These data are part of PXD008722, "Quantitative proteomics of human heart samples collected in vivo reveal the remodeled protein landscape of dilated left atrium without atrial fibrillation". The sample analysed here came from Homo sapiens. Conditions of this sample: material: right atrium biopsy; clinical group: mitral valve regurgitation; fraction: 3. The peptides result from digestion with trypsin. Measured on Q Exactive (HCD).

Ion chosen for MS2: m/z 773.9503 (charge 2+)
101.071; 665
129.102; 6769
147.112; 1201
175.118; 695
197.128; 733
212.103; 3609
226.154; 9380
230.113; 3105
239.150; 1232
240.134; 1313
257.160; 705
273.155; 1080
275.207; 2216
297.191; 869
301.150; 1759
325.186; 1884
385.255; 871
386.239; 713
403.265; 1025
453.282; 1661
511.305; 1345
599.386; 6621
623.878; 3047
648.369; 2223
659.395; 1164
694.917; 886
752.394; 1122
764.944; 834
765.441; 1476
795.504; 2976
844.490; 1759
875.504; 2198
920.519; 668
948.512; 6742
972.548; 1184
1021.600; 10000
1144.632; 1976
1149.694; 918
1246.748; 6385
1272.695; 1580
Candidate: ASAAPKPEPVPVQKK [0.99]
PTMs: none | Error: -1.2 ppm | Bond coverage: 10 of 14 | From protein: Isoform 3 of PDZ and LIM domain protein 5 (PDLIM5, Q96HC4-3) | Protein positions: 84-98 | Residues the ladder does not order: A1-S2, P7-E8, P9-V10, P11-V12
Ions assigned:
101.071; 665 immonium Q
129.102; 6769 y1-H2O
147.112; 1201 y1
175.118; 695 none
197.128; 733 internal-PV
212.103; 3609 b3-H2O
226.154; 9380 internal-PK
230.113; 3105 b3
239.150; 1232 none
240.134; 1313 internal-AAP
257.160; 705 internal-QK
273.155; 1080 a4
275.207; 2216 y2
297.191; 869 internal-APK
301.150; 1759 b4
325.186; 1884 internal-PVQ
385.255; 871 y3-H2O
386.239; 713 y3-NH3
403.265; 1025 y3
453.282; 1661 internal-PVQK
511.305; 1345 y9++
599.386; 6621 y5
623.878; 3047 y11++
648.369; 2223 internal-PKPEPV
659.395; 1164 y12++
694.917; 886 y13++
752.394; 1122 b8
764.944; 834 precursor-H2O++
765.441; 1476 precursor-NH3++
795.504; 2976 y7
844.490; 1759 none
875.504; 2198 none
920.519; 668 a10
948.512; 6742 b10
972.548; 1184 none
1021.600; 10000 y9
1144.632; 1976 b12
1149.694; 918 y10
1246.748; 6385 y11
1272.695; 1580 b13